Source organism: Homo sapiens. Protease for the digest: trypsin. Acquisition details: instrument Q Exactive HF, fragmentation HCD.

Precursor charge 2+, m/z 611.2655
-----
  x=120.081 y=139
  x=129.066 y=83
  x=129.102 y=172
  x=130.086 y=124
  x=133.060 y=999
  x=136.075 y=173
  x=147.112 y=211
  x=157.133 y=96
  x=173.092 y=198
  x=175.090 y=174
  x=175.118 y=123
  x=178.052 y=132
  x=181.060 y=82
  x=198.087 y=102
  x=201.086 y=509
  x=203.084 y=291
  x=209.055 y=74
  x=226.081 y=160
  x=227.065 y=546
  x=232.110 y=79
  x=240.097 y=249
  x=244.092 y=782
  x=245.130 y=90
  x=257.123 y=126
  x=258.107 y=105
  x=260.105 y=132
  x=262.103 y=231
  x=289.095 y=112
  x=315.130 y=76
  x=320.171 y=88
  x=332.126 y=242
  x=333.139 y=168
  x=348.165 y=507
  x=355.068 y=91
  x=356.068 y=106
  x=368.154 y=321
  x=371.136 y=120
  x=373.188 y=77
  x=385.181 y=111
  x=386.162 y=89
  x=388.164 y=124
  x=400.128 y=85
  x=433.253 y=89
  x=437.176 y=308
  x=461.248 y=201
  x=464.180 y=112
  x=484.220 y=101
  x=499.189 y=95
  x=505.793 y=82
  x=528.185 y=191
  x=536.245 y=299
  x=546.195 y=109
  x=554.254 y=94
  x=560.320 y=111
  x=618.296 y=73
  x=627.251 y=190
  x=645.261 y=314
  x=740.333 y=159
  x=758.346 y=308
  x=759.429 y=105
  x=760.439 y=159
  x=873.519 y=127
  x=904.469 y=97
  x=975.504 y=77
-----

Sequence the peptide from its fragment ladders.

The precursor's neutral mass is 1220.516 Da, given m/z 611.2655 and charge 2+.

y series | from C-terminus | start H2O + H+ (19.018):
y1 133.060: +114.042 = N
y2 262.103: +129.043 = E
y3 333.139: +71.036 = A
y4 464.180: +131.041 = M
From the final y ion to the whole peptide (MH+): 757.34 = a stretch that the mass alone does not identify

Reading from the N-terminal end, the b series starts at a proton (1.007):
b2 258.107: +257.100 = tentatively A + W, or C(+57.02) + P, or E + Q, order unknown
b3 386.162: +128.055 = Q
b4 546.195: +160.033 = C(+57.02)
b5 645.261: +99.066 = V
b6 758.346: +113.085 = L/I

Reading, N- to C-terminus: [257.100]QC[Carbamidomethyl]VLMAEN (unresolved stretches are given as masses). Mass does not tell L from I, so L stands for either.

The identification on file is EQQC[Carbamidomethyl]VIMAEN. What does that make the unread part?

EQ accounts for the 257.100 gap (calc. 257.101).
Calculated mass 1220.517 Da; observed 1220.516 Da.

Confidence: secure, 99%
Fragment annotation: 133.060 y1+, 244.092 y2-H2O+, 368.154 b3-H2O+, 645.261 b5+, 758.346 b6+, 240.097 b2-H2O+, 332.126 int MAE, 262.103 y2+, 528.185 b4-H2O+, 627.251 b5-H2O+, 333.139 y3+, 740.333 b6-H2O+, 388.164 int QC[Carbamidomethyl]V, 464.180 y4+, 546.195 b4+, 258.107 b2+, 386.162 b3+, 373.188 int C[Carbamidomethyl]VI, 315.130 y3-H2O+